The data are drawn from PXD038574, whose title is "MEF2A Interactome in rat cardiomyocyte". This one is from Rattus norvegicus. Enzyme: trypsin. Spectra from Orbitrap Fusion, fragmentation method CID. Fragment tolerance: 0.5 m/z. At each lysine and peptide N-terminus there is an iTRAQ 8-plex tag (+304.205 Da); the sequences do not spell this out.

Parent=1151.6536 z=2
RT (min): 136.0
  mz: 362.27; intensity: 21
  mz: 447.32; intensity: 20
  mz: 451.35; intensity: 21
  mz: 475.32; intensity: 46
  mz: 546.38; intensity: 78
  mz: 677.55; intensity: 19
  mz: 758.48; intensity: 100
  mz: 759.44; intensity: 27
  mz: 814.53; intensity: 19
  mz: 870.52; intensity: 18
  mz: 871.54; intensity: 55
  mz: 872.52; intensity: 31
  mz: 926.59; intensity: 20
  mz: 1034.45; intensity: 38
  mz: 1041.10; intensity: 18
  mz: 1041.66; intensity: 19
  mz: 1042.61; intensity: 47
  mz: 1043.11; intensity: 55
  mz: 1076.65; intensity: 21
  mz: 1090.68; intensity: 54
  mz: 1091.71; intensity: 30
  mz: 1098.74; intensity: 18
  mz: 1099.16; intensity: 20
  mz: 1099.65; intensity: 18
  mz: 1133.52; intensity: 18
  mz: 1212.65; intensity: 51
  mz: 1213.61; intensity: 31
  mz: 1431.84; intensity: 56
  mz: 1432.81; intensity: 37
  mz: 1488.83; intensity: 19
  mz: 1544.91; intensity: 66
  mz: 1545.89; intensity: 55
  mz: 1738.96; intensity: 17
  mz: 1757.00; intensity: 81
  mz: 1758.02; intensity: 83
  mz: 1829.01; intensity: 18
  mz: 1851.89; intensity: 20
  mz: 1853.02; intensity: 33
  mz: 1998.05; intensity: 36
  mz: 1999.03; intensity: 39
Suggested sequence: GLAPDLPEDLYHLIK
Chance of being right: 0.99
Modifications: only the fixed ones; Elemental formula: C93[13C]14H172N24[15N]2O29; Theoretical neutral mass: 2301.3194 Da; Error: -11.6 ppm; Intensity explained: 72%; Cleavages seen: 10 of 14; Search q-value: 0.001; Observed mass: 2301.293 Da
Peak labels: 362.27 (b1), 447.32 (a2), 451.35 (y1), 475.32 (b2), 546.38 (b3), 677.55 (y3), 758.48 (b5), 759.44 (b5 13C), 814.53 (y4), 871.54 (b6), 872.52 (b6 13C), 926.59 (b14(2+)), 1090.68 (y6), 1091.71 (y6 13C), 1212.65 (b9), 1213.61 (b9 13C), 1431.84 (y9), 1432.81 (y9 13C), 1488.83 (b11), 1544.91 (y10), 1545.89 (y10 13C), 1738.96 (b13), 1757.00 (y12), 1758.02 (y12 13C), 1851.89 (b14)